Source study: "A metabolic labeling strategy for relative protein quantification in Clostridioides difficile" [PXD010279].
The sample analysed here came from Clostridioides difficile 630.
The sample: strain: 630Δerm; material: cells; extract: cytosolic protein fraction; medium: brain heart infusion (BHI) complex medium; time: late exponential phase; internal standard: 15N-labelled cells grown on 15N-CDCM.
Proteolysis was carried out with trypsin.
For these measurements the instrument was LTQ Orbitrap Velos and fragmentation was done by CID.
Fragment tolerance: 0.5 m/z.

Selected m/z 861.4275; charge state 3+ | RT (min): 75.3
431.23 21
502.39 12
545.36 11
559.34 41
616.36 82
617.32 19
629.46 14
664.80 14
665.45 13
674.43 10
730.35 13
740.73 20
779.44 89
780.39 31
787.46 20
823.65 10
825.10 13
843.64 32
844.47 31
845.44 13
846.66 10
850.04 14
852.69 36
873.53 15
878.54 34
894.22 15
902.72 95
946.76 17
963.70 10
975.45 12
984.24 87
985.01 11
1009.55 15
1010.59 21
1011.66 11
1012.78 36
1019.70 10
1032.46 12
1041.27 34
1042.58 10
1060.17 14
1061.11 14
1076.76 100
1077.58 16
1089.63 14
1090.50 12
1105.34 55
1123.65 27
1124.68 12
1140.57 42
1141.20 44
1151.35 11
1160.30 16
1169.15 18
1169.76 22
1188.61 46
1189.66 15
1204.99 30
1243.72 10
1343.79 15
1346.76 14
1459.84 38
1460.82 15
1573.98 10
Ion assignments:
431.23	y5
502.39	y6 +A
559.34	y7 +G
616.36	y8 +G
779.44	y9 +Y
878.54	y10 +V
1009.55	y11 +M
1123.65	y12 +N
1019.70	y21(2+)
545.36	b6
873.53	b9 +QAE
1089.63	b11 +SE
1188.61	b12 +V
1346.76	b14 +SA
1459.84	b15 +I
730.35	b15(2+)
1573.98	b16 +N
787.46	b16(2+)
852.69	b17(2+) +M
902.72	b18(2+) +V
984.24	b19(2+) +Y
1012.78	b20(2+) +G
1041.27	b21(2+) +G
1076.76	b22(2+) +A
1105.34	b23(2+) +G
1140.57	b24(2+) +A
1010.59	y21-18(2+)
1060.17	y22-18(2+)
629.46	b13-18(2+)
1160.30	b25-18(2+)
1169.15	b25(2+) or y24-18(2+)
617.32	y8 iso1
780.39	y9 iso1
1124.68	y12 iso1
1189.66	b12 iso1
1460.82	b15 iso1
Best candidate: IGGAFVQAESEVSAINMVYGGAGAGAR, probability 0.99
PTMs: none | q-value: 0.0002 | Source protein: Ferredoxin/flavodoxin oxidoreductase,alpha subunit (CD630_01160, Q18CK8) | Residues: 46-72 | Taxon: Clostridioides difficile | Precursor neutral mass: 2581.261 Da | Order taken from the database: I1-V6, Q7-E9, S10-E11, S13-A14, G25-R27